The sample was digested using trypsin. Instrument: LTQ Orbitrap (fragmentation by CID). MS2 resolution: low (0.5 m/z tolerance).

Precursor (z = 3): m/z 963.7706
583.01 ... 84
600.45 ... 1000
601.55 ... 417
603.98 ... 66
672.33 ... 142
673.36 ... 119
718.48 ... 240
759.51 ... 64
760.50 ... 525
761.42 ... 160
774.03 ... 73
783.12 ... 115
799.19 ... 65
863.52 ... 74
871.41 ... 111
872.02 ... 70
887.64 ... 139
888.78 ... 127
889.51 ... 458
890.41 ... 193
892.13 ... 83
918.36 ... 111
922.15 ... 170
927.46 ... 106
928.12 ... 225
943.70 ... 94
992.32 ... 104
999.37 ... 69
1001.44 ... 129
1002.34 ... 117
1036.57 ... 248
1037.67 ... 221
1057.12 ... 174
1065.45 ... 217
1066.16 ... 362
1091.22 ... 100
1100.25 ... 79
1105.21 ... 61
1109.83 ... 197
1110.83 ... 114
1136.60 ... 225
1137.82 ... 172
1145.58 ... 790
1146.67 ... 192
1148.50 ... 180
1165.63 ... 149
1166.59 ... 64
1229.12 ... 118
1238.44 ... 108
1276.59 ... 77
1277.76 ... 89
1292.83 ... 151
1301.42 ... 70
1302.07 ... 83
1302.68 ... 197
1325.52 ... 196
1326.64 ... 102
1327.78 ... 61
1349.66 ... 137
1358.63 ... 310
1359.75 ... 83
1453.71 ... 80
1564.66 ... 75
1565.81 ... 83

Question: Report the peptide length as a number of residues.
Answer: Residue count: 25.

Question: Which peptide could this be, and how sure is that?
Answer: AFRIIASQC(cam)TQC(cam)GAC(cam)EFEC(cam)PSGAIR (almost certain)

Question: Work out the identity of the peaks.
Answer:
600.45 y6+
759.51 b7+
760.50 y7+
761.42 y7+ isotope
774.03 b14-H2O++
783.12 b14++
871.41 y15++ or y8-H2O+
887.64 b8+
889.51 y8+
890.41 y8+ isotope
922.15 y16++
927.46 b16++
1036.57 y9+
1066.16 y18++
1109.83 y19++
1165.63 y10+
1166.59 y10+ isotope
1276.59 b11+
1292.83 b23-H2O++
1325.52 y11+
1326.64 y11+ isotope
1453.71 y13+

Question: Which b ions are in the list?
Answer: b7, b8, b11, b14 and b16.

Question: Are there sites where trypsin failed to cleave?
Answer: 1, C-terminal to R3.